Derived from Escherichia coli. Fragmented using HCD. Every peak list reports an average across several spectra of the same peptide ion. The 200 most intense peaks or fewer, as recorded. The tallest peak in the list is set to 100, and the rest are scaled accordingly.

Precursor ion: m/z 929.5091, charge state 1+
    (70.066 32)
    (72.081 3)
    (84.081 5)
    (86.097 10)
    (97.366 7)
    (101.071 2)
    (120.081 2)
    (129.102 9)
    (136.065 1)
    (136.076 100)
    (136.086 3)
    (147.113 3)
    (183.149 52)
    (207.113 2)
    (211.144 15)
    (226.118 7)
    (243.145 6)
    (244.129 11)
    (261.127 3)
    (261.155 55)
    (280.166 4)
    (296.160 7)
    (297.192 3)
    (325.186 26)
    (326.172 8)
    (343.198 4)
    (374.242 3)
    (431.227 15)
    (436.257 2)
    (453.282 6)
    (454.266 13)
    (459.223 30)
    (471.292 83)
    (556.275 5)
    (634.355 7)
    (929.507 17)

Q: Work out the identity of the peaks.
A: 147.11 = y1; 261.16 = y2; 374.24 = y3; 471.29 = y4; 634.36 = y5; 296.16 = b3; 459.22 = b4; 556.28 = b5; 129.10 = y1-H2O; 243.15 = y2-H2O; 453.28 = y4-H2O; 454.27 = y4-NH3; 431.23 = a4; 929.51 = parent; 183.15 = internal PI-CO; 211.14 = internal PI; 261.13 = internal YP; 325.19 = internal PIN; 70.07 = Imm-P; 84.08 = Imm-K-NH3; 86.10 = Imm-L/I; 136.08 = Imm-Y

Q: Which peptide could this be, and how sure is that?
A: {"Q[Gln->pyro-Glu]LAYPINK": "confident"}